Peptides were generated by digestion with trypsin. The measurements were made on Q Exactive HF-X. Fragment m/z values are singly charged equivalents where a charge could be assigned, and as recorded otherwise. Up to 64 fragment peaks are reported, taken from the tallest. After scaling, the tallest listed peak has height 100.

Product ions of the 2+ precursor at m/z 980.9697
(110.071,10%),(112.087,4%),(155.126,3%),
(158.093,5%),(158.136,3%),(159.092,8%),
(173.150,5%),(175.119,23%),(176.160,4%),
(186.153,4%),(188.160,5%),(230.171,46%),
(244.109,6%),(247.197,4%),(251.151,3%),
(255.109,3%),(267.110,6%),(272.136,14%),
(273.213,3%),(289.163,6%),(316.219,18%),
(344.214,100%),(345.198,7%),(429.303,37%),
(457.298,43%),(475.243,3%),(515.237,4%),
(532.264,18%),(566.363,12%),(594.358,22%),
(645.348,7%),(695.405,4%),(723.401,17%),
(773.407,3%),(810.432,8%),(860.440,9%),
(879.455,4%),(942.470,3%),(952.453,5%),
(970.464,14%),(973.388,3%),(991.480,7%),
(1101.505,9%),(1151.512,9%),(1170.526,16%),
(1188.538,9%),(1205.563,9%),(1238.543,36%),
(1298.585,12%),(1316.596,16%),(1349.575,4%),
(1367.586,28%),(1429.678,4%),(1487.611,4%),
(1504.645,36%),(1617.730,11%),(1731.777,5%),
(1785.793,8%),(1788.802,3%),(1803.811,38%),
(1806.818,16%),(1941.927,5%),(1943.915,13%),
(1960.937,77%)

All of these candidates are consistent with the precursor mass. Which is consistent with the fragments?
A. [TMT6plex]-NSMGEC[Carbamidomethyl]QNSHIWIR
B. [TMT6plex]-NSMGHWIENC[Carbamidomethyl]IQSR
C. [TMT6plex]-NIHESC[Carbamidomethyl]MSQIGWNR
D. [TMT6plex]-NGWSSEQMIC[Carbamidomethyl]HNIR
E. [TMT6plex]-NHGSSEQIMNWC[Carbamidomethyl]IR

[TMT6plex]-NIHESC[Carbamidomethyl]MSQIGWNR, labeled C. b and y ions matched to peaks: 3 for A, 4 for B, 23 for C, 3 for D and 3 for E.

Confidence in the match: 99%
Ions assigned: 175.119 y1, 289.163 y2, 475.243 y3, 532.264 y4, 645.348 y5, 773.407 y6, 860.440 y7, 991.480 y8, 1151.512 y9, 1238.543 y10, 1367.586 y11, 1504.645 y12, 1617.730 y13, 344.214 b1, 457.298 b2, 594.358 b3, 723.401 b4, 810.432 b5, 970.464 b6, 1101.505 b7, 1188.538 b8, 1316.596 b9, 1429.678 b10, 158.093 y1-NH3, 272.136 y2-NH3, 515.237 y4-NH3, 1349.575 y11-H2O, 1487.611 y12-NH3, 952.453 b6-H2O, 1170.526 b8-H2O, 1298.585 b9-H2O, 316.219 a1, 429.303 a2, 566.363 a3, 695.405 a4, 942.470 a6, 1960.937 precursor, 244.109 internal GW, 251.151 internal IH, 267.110 internal HE, 110.071 imm H, 112.087 imm R-NH3, 159.092 imm W, 230.171 tag ion